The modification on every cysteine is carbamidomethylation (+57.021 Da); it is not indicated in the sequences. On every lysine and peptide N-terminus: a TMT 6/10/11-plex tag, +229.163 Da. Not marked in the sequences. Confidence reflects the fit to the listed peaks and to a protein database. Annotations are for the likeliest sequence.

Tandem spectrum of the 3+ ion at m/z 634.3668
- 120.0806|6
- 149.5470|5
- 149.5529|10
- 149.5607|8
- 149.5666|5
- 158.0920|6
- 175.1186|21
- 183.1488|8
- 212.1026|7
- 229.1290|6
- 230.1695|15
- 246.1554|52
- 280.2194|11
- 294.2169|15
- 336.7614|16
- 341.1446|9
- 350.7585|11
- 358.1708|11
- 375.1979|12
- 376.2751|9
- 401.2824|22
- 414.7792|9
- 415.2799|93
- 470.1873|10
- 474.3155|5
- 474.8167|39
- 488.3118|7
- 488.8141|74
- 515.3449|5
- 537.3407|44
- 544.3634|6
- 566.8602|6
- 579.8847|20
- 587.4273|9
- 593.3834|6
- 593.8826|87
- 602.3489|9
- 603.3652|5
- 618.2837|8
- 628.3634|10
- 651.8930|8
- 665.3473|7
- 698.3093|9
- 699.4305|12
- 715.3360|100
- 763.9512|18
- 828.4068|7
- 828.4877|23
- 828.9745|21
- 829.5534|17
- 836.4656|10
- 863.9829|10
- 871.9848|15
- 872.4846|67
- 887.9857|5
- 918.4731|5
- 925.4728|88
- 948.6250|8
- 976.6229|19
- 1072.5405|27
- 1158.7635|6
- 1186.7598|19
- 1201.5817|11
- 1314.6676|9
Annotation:
120.0806  imm(F)
158.0920  y1-NH3
175.1186  y1
212.1026  internal PN
229.1290  y2-NH3
230.1695  tag ion
246.1554  y2
294.2169  b1++
341.1446  internal PNE
350.7585  b2++
358.1708  y6++
375.1979  y3
415.2799  b3++
470.1873  internal PNEE
488.8141  b4++
537.3407  b5++
587.4273  b1
593.8826  b6++
618.2837  y5
628.3634  precursor-H2O+++
698.3093  y6-NH3
699.4305  b8++
715.3360  y6
763.9512  b9++
829.5534  b3
863.9829  b11++
925.4728  y8
948.6250  a4
976.6229  b4
1072.5405  y9
1158.7635  a6
1186.7598  b6
1201.5817  y10
1314.6676  y11
Peptide: KIEFPLPNEEAR, 0.99
Mods: only the fixed ones
Calculated monoisotopic mass: 1900.0824 Da
Precursor mass error: -2.0 ppm
Share of listed intensity explained: 69%
Cleavages seen: 11 of 11
Protein match: 26S proteasome regulatory subunit 6A (CTHT_0034780, G0S6F9)
Protein positions: 368-379
Species: Chaetomium thermophilum

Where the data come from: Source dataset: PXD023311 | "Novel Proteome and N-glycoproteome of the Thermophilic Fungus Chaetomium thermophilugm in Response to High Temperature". The sample comes from Thermochaetoides thermophila. Recorded for this sample: strain: CGMCC 3.17990; material: mycelium; medium: CCM medium; time: 3 days growth; temperature: 30, 50 and 55 °C mixed in one TMT set; fraction: 4. Digestion enzyme: trypsin. Precursors were fragmented using HCD; instrument: Q Exactive Plus.